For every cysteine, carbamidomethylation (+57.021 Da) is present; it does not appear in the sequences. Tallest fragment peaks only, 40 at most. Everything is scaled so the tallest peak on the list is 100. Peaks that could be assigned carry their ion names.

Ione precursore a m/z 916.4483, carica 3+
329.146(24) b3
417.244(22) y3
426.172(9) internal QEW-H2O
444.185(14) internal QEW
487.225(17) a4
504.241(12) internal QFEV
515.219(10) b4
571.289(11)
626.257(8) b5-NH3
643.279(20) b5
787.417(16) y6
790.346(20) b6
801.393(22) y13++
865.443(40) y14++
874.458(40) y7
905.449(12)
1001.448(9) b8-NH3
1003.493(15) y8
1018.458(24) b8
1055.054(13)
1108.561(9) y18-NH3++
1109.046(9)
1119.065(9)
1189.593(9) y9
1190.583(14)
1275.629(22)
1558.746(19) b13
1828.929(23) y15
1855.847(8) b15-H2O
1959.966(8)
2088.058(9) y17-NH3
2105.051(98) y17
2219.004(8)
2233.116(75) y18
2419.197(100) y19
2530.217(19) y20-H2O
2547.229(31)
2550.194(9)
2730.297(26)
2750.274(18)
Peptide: AQEWQFEVKPSLDWESQELLER
Confidence in the match: confident
Modifications: none; Monoisotopic mass: 2746.3239 Da; Mass error: -0.3 ppm; Intensity explained: 78%; Cleavages seen: 12 of 21; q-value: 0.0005; Protein match: Membrane-spanning 4-domains, subfamily A, member 14 (Ms4a14, A0A087WSD2); Taxon: Mus musculus; Order not fixed by the main ion series: A1-E3, P10-D13, Q17-L19, L20-R22

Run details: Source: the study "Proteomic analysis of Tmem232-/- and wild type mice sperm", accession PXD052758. Organism of origin: Mus musculus. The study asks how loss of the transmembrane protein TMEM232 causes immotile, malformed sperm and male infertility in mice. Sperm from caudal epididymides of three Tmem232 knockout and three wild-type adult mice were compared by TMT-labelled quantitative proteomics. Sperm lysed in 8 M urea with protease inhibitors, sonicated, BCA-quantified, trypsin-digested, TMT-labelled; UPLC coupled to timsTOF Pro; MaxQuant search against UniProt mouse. Conditions of this sample: material: sperm from caudal epididymis; time: 8 weeks old; multiplexed genotypes: Tmem232 knockout and wild type. The digest was prepared with trypsin. Spectra were acquired on timsTOF Pro. The software merged each recognised isotope cluster into one peak at charge 1.